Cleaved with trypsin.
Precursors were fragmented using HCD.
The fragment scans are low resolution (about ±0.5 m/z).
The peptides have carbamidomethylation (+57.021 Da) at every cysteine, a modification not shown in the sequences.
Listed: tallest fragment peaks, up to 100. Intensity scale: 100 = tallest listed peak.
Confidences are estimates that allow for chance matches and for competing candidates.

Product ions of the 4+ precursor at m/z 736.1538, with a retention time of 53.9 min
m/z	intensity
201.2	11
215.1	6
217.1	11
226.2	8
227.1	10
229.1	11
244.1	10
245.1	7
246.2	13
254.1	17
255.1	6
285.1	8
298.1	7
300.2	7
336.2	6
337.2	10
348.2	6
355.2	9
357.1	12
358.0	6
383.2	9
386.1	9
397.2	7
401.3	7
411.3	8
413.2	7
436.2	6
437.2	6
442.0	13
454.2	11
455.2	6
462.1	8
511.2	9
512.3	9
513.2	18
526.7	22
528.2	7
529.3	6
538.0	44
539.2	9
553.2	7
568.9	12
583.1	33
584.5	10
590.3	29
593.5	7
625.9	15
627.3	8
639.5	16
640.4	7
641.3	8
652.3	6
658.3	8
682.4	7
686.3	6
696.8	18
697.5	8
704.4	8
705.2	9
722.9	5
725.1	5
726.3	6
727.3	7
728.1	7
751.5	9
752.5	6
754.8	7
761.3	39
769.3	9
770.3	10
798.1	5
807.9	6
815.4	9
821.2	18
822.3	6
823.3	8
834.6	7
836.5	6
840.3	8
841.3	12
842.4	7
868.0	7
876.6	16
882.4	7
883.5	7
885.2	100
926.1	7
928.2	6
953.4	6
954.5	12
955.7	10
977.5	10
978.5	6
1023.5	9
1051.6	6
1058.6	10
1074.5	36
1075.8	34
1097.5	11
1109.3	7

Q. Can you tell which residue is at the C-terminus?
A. It is lysine (K).

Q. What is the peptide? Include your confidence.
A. KLDGVKPEAILIDQFAEPGVYFNHLK, probability 98%

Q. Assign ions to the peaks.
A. y9++ at 538.0 | b14++ at 761.3 | y9+ at 1074.5 | b11++ at 583.1 | b5+ at 513.2 | y6+ at 821.2 | b13++ at 696.8 | b12++ at 639.5 | b3+ at 357.1 | y8+ at 977.5 | y4+ at 511.2 | a10+ at 1023.5 | y5+ at 658.3 | b15++ at 834.6 | y6+ 13C at 822.3 | y8+ 13C at 978.5 | b10+ at 1051.6

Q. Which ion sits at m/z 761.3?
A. m/z 761.3 = b14++; the first 14 residues (KLDGVKPEAILIDQ), charge 2+.

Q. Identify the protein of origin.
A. Ribonuclease HIII (rnhC, P94541), residues 193 to 218.

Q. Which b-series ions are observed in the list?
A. b3, b5, b10, b11, b12, b13, b14 and b15.

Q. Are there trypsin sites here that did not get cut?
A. 1, namely after K1.